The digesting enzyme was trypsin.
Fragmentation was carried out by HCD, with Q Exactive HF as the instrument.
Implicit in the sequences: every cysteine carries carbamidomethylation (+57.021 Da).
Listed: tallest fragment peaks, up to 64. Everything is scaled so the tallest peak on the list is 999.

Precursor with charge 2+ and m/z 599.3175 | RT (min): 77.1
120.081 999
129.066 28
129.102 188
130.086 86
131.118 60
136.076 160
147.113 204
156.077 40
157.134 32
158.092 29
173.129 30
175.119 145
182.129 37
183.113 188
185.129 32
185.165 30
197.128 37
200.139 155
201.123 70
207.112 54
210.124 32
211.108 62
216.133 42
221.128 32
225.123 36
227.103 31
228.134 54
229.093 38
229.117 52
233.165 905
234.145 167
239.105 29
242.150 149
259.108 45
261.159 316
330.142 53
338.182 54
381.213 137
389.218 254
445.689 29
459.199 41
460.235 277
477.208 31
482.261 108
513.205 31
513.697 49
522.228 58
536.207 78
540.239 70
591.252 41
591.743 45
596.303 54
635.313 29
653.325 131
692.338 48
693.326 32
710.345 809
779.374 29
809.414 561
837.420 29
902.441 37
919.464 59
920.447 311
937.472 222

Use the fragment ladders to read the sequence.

With a charge of 2+, the precursor at m/z 599.3175 amounts to 1196.620 Da as a neutral molecule.

y ions: C-terminus first, starting mass water plus a proton (19.018):
y1 147.113: +128.095 = K
y2 234.145: +87.032 = S
y3 381.213: +147.068 = F
y4 482.261: +101.048 = T
y5 596.303: +114.042 = N
y6 653.325: +57.022 = G
y7 710.345: +57.020 = G
y8 809.414: +99.069 = V
y9 937.472: +128.058 = Q
Interval from the last y ion to the full peptide (MH+): 260.16 = a mass that would fit F + L/I

b-ion ladder, read starting at the N-terminus, from a single proton (1.007):
b2 261.159: +260.152 = a mass that would fit F + L/I
b3 389.218: +128.059 = Q

These steps get as far as [gap 260.152]QVGGNTFSK, leaving the gaps open.

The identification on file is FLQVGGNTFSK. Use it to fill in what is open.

Gap 260.152 -> FL (260.152)
Peptide mass: 1196.619 Da (calculated).

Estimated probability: 99%
Explained peaks: 147.113 -> y1 | 234.145 -> y2 | 381.213 -> y3 | 482.261 -> y4 | 596.303 -> y5 | 653.325 -> y6 | 710.345 -> y7 | 809.414 -> y8 | 937.472 -> y9 | 261.159 -> b2 | 389.218 -> b3 | 129.102 -> y1-H2O | 130.086 -> y1-NH3 | 216.133 -> y2-H2O | 635.313 -> y6-H2O | 692.338 -> y7-H2O | 919.464 -> y9-H2O | 920.447 -> y9-NH3 | 460.235 -> y9-H2O²⁺ | 233.165 -> a2 | 200.139 -> internal QV-CO | 228.134 -> internal QV | 229.093 -> internal GGN | 242.150 -> internal LQ | 330.142 -> internal GGNT | 120.081 -> imm(F)